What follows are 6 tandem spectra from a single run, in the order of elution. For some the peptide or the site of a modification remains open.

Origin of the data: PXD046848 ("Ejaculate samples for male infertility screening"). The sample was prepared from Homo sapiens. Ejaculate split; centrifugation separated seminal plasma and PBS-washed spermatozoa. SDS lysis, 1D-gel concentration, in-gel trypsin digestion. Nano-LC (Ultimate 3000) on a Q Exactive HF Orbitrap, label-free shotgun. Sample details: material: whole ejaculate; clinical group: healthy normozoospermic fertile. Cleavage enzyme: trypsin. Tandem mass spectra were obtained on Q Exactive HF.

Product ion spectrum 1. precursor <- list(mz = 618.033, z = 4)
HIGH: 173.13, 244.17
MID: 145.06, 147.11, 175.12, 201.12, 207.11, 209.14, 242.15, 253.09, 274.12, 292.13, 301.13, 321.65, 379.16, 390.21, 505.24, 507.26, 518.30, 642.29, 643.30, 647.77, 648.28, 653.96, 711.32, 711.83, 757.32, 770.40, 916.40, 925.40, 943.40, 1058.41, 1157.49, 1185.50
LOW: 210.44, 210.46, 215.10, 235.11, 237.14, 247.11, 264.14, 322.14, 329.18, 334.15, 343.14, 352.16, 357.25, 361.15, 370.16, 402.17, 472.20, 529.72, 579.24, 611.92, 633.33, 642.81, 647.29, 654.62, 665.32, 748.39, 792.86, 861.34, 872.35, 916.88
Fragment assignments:
147.11,y1 +K
518.30,y4 +QSR
633.33,y5 +D
770.40,y6 +H
642.81,y11^2
711.32,y12^2 +H
792.86,y13^2 +Y
145.06,b2 +GS
292.13,b3 +F
379.16,b4 +S
916.40,y15-NH3^2
274.12,b3-H2O
361.15,b4-H2O
264.14,a3
Top hit: GSFSIQYTYHVDANDHDQSRK with an M+1 precursor, 0.45; else GSFSIQ[Deamidated]YTYHVDANDHDQSRK, 0.20; else GSFSIQYTYHVDAN[Deamidated]DHDQSRK, 0.15

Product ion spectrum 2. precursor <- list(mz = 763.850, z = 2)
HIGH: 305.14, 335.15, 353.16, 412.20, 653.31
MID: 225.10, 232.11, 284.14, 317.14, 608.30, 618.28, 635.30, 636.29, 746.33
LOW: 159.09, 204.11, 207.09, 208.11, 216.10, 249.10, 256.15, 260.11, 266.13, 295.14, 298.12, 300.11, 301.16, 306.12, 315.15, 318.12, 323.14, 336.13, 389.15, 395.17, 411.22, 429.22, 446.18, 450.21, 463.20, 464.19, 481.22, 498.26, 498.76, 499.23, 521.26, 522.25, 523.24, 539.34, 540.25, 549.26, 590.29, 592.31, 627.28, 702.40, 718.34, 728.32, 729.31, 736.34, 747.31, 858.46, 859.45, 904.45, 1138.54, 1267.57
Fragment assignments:
539.34,y5
702.40,y6 +Y
904.45,y8 +SD
1138.54,y10 +SF
1267.57,y11 +E
260.11,b2 +C[Carbamidomethyl]V
389.15,b3 +E
232.11,a2
Top hit: C[Carbamidomethyl]VESFSDYPPLGR, 0.35

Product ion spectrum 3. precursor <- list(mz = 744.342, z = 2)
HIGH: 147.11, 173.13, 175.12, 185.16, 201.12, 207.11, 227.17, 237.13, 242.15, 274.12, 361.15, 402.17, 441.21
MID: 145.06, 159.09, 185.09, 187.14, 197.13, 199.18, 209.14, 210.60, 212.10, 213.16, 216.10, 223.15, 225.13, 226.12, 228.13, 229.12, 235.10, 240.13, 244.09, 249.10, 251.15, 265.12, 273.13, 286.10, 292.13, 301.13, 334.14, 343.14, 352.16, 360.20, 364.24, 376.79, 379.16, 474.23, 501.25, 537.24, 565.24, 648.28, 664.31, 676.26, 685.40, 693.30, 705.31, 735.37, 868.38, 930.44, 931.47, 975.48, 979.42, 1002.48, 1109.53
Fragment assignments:
441.21,y4
705.31,y6 +TY
868.38,y7 +Y
1109.53,y9 +IQ
145.06,b2 +GS
292.13,b3 +F
379.16,b4 +S
979.42,y8-NH3
274.12,b3-H2O
361.15,b4-H2O
474.23,b5-H2O
352.16,internal HVD
402.17,internal TYH
565.24,internal YTYH
Top hit: GSFSIQYTYHVDA, 0.99
PTMs: none | Share of listed intensity explained: 27% | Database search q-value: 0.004 | Species: Homo sapiens

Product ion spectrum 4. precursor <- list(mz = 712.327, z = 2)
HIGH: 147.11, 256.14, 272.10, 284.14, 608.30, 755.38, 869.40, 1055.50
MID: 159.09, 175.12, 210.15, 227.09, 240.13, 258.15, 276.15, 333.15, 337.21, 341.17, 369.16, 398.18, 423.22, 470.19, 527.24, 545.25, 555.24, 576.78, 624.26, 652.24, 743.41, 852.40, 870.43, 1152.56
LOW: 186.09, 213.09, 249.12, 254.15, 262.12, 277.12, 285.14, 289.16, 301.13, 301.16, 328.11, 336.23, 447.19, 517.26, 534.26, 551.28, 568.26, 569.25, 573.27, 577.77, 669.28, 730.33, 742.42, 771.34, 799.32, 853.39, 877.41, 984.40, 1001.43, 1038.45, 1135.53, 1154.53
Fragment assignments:
147.11,y1 +K
276.15,y2 +E
423.22,y3 +F
551.28,y4 +Q
608.30,y5 +G
755.38,y6 +F
869.40,y7 +N
1055.50,y8 +W
1152.56,y9 +P
576.78,y9^2
272.10,b2 +C[Pyro-carbamidomethyl]K
369.16,b3 +P
555.24,b4 +W
669.28,b5 +N
1001.43,b8 +FGQ
258.15,y2-H2O
534.26,y4-NH3
852.40,y7-NH3
1135.53,y9-NH3
568.26,y9-NH3^2
652.24,b5-NH3
799.32,b6-NH3
984.40,b8-NH3
341.17,a3
527.24,a4
186.09,internal GQ
249.12,internal FE-CO
256.14,internal PW-CO
262.12,internal NF
277.12,internal FE
284.14,internal PW
301.13,internal WN
333.15,internal FGQ
398.18,internal PWN
730.33,internal PWNFGQ
159.09,immonium W
Top hit: C[Pyro-carbamidomethyl]KPWNFGQFEK, 0.75

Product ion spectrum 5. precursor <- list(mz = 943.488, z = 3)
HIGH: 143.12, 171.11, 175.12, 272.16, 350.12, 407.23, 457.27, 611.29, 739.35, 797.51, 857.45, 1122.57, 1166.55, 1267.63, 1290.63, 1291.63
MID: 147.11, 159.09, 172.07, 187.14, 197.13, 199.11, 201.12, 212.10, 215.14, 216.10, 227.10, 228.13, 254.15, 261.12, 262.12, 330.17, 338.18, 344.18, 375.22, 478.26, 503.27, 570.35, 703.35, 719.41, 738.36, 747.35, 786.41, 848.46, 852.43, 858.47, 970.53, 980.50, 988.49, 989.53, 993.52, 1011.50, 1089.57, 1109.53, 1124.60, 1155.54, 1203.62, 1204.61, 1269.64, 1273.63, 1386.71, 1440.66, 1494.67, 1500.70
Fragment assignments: -
Top hit: no confident match

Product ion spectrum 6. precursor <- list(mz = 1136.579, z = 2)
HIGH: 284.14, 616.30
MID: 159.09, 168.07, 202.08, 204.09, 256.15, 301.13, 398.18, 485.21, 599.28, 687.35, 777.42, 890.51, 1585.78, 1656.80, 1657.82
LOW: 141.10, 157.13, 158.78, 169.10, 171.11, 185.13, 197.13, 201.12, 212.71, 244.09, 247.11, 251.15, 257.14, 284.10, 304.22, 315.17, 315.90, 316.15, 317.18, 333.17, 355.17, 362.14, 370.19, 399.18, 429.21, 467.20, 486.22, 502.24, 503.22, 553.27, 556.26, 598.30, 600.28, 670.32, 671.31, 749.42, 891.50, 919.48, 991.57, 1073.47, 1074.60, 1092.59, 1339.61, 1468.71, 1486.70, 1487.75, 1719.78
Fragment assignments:
333.17,y3 +NSL
616.30,y5 +PW
687.35,y6 +A
777.42,b7
890.51,b8 +I
991.57,b9 +T
1092.59,b10 +T
1486.70,b13 +C[Carbamidomethyl]SF
1585.78,b14 +V
1656.80,b15 +A
201.12,y2-H2O
315.17,y3-H2O
316.15,y3-NH3
598.30,y5-H2O
599.28,y5-NH3
670.32,y6-NH3
1074.60,b10-H2O
1468.71,b13-H2O
355.17,internal APW
398.18,internal PWN
159.09,immonium W
1657.82,b15 iso1
Top hit: LQDGLLHITTC[Carbamidomethyl]SFVAPWNSL, 0.90
PTMs: carbamidomethylation on C11 | Share of listed intensity explained: 47% | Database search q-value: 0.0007 | Species: Homo sapiens